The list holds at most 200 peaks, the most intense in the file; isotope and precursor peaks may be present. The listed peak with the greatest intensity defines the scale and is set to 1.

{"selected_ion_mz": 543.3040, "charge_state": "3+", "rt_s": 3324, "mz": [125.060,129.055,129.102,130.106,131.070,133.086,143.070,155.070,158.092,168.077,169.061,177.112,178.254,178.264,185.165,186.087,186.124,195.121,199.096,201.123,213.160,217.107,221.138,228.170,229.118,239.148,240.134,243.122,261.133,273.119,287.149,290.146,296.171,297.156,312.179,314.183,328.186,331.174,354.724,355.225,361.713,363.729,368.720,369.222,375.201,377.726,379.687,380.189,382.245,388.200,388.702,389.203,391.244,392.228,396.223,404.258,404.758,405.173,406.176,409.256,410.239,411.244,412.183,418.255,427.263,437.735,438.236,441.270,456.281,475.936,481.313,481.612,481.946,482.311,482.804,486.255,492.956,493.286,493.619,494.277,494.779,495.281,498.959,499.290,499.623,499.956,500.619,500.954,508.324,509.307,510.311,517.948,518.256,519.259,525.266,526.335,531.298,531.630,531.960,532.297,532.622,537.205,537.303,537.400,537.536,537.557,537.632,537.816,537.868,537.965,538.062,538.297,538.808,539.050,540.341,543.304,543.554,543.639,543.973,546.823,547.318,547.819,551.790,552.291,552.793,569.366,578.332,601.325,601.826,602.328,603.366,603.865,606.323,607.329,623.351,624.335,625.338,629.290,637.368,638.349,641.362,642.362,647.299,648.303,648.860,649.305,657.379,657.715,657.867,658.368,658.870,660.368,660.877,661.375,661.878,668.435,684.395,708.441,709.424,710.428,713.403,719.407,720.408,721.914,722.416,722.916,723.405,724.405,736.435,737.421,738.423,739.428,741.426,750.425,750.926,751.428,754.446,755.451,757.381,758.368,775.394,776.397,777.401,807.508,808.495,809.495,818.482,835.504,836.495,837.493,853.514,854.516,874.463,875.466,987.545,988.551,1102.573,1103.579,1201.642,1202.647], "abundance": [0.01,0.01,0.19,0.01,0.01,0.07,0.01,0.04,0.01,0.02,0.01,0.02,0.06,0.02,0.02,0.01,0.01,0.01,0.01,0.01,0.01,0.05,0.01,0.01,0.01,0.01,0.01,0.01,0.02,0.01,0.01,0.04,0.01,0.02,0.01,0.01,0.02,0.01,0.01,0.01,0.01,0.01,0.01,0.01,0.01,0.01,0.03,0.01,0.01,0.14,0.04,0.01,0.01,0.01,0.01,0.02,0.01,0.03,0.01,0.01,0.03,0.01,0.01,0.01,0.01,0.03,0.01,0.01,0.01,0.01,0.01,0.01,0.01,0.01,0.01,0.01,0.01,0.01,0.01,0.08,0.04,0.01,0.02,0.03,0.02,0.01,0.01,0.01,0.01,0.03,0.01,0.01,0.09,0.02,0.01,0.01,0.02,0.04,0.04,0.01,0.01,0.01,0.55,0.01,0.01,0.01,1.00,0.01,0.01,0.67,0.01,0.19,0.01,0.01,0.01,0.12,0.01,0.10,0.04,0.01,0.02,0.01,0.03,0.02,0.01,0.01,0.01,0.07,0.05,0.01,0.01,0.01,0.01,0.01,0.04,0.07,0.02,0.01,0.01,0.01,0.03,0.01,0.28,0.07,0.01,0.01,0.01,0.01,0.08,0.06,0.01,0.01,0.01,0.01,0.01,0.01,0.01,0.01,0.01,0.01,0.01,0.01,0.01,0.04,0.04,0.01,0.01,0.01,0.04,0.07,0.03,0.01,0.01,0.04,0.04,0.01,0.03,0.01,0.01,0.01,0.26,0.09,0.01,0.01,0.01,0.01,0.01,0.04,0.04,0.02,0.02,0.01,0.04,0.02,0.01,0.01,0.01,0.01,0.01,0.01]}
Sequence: QGKIVDLVKELDRD
Probability: 99%
Alternatives: none
Theoretical neutral mass: 1626.8941 Da | Precursor mass error: -2.4 ppm | Explained intensity: 83% | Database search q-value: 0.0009 | Protein: Alpha-1-antitrypsin (SERPINA1, P01009) | Order not fixed by the main ion series: R13-D14
Annotated peaks:
* 158.092 = a2+
* 168.077 = b2-H2O+
* 169.061 = b2-NH3+
* 185.165 = internal-IV-CO
* 186.087 = b2+
* 186.124 = internal-GK
* 201.123 = internal-DL-CO
* 213.160 = internal-IV
* 228.170 = internal-VK
* 229.118 = internal-DL
* 273.119 = y2-NH3+
* 290.146 = y2+
* 296.171 = b3-H2O+
* 297.156 = b3-NH3+
* 312.179 = b6-H2O++
* 314.183 = b3+
* 328.186 = internal-IVD
* 368.720 = b7-H2O++
* 369.222 = b7-H2O++ iso1
* 377.726 = b7++
* 379.687 = y6-NH3++
* 380.189 = y6-NH3++ iso1
* 388.200 = y6++
* 388.702 = y6++ iso1
* 389.203 = y6++ iso2
* 405.173 = y3+
* 406.176 = y3+ iso1
* 409.256 = b4-H2O+
* 410.239 = b4-NH3+
* 411.244 = b4-NH3+ iso1
* 418.255 = b8-H2O++
* 427.263 = b4+
* 437.735 = y7++
* 438.236 = y7++ iso1
* 441.270 = internal-IVDL
* 456.281 = internal-KIVD
* 481.612 = y12+++
* 481.946 = y12+++ iso1
* 486.255 = internal-KELD
* 494.277 = y8++
* 494.779 = y8++ iso1
* 495.281 = y8++ iso2
* 500.619 = y13+++
* 500.954 = y13+++ iso1
* 508.324 = b5-H2O+
* 509.307 = b5-NH3+
* 510.311 = b5-NH3+ iso1
* 518.256 = y4+
* 519.259 = y4+ iso1
* 526.335 = b5+
* 537.303 = precursor-H2O+++
* 537.632 = precursor-NH3+++
* 537.965 = precursor-NH3+++ iso1
* 538.297 = precursor-NH3+++ iso2
* 543.304 = precursor+++
* 543.639 = precursor+++ iso1
* 543.973 = precursor+++ iso2
* 546.823 = b10-H2O++
* 547.318 = b10-NH3++
* 547.819 = b10-NH3++ iso1
* 551.790 = y9++
* 552.291 = y9++ iso1
* 552.793 = y9++ iso2
* 601.325 = y10++
* 601.826 = y10++ iso1
* 602.328 = y10++ iso2
* 603.366 = b11-H2O++
* 603.865 = b11-H2O++ iso1
* 623.351 = b6-H2O+
* 624.335 = b6-NH3+
* 625.338 = b6-NH3+ iso1
* 629.290 = y5-H2O+
* 641.362 = b6+
* 642.362 = b6+ iso1
* 647.299 = y5+
* 648.303 = y5+ iso1
* 648.860 = y11-H2O++
* 649.305 = y5+ iso2
* 657.867 = y11++
* 658.368 = y11++ iso1
* 658.870 = y11++ iso2
* 661.375 = b12-NH3++
* 661.878 = b12-NH3++ iso1
* 713.403 = y12-NH3++
* 721.914 = y12++
* 722.416 = y12++ iso1
* 722.916 = y12++ iso2
* 736.435 = b7-H2O+
* 737.421 = b7-NH3+
* 738.423 = b7-NH3+ iso1
* 739.428 = b7-NH3+ iso2
* 741.426 = y13-H2O++
* 750.425 = y13++
* 750.926 = y13++ iso1
* 751.428 = y13++ iso2
* 754.446 = b7+
* 755.451 = b7+ iso1
* 757.381 = y6-H2O+
* 758.368 = y6-NH3+
* 775.394 = y6+
* 776.397 = y6+ iso1
* 777.401 = y6+ iso2
* 835.504 = b8-H2O+
* 836.495 = b8-NH3+
* 837.493 = b8-NH3+ iso1
* 853.514 = b8+
* 854.516 = b8+ iso1
* 874.463 = y7+
* 875.466 = y7+ iso1
* 987.545 = y8+
* 988.551 = y8+ iso1
* 1102.573 = y9+
* 1103.579 = y9+ iso1
* 1201.642 = y10+
* 1202.647 = y10+ iso1

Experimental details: The sample was prepared from Homo sapiens. The sample: material: brain tumor tissue; clinical group: medulloblastoma; extract: HLA class II immunoprecipitation (Tü39 and L243). No digest: the peptides were measured without adding a protease. Instrument and fragmentation method: Orbitrap Fusion Lumos, HCD.